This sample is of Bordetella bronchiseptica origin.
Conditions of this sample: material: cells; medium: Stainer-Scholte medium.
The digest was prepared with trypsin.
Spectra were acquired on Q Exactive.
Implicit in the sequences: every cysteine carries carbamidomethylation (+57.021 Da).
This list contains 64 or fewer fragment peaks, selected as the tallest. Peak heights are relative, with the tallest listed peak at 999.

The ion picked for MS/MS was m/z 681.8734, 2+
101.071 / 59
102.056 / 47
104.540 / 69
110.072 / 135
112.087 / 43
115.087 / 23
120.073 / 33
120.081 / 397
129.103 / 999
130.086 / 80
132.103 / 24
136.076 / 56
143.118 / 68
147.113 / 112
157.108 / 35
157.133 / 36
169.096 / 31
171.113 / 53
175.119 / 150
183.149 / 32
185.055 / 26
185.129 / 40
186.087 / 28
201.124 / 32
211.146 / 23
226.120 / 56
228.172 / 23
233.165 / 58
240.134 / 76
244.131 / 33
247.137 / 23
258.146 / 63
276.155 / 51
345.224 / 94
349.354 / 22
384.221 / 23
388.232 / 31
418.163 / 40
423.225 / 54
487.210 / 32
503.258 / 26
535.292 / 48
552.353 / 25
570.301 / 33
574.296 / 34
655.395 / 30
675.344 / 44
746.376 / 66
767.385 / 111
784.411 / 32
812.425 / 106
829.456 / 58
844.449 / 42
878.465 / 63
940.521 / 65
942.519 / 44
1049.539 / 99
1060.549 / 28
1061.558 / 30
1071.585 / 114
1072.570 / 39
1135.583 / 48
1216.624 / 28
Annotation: [(147.11, "y1 +K"), (276.16, "y2 +E"), (423.23, "y3 +F"), (570.30, "b5"), (812.43, "b7 +LE"), (940.52, "b8 +K"), (1216.62, "b10 +FE"), (129.10, "y1-H2O"), (130.09, "y1-NH3"), (258.15, "y2-H2O"), (535.29, "b9-H2O 2+"), (102.06, "Imm-E"), (112.09, "Imm-R-NH3"), (120.08, "Imm-F")]
Suggested sequence: RGNELLEKFEK
Assignment confidence: confident
Modified residues: none
Formula: C60H99N17O19
Explained intensity: 47%
Cleavages seen: 5 of 10
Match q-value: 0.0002
Taxon: Bordetella bronchiseptica
Precursor neutral mass: 1361.732 Da
Order taken from the database: R1-L5, L6-E7